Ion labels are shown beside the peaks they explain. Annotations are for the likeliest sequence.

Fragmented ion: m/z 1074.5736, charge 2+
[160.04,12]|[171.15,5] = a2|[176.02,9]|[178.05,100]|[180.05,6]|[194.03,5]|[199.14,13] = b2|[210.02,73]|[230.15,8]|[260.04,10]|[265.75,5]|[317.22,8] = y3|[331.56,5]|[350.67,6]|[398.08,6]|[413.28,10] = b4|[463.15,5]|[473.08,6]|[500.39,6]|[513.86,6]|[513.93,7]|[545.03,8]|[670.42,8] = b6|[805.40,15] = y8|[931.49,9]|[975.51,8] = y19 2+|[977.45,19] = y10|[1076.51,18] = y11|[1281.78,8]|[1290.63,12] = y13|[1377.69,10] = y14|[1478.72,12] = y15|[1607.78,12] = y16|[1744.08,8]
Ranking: {"VVLTKETSTIVGDGSTQDAVK": 0.99}
Mods: none
Molecular formula: C91H158N24O35
Monoisotopic mass: 2147.1321 Da
Error: +0.2 ppm
Backbone bonds with an ion: 10 of 20
Protein: Chaperonin 60 subunit beta 1, chloroplastic (CPN60B1, P21240)
Residues the ladder does not order: L3-T4, T9-I10, G12-D13, G14-D18, A19-K21

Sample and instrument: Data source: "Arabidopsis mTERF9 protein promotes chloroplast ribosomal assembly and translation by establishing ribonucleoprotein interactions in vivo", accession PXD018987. Sampled organism(s): Arabidopsis thaliana. The proteins had been digested by trypsin. Analysis was carried out on Q Exactive.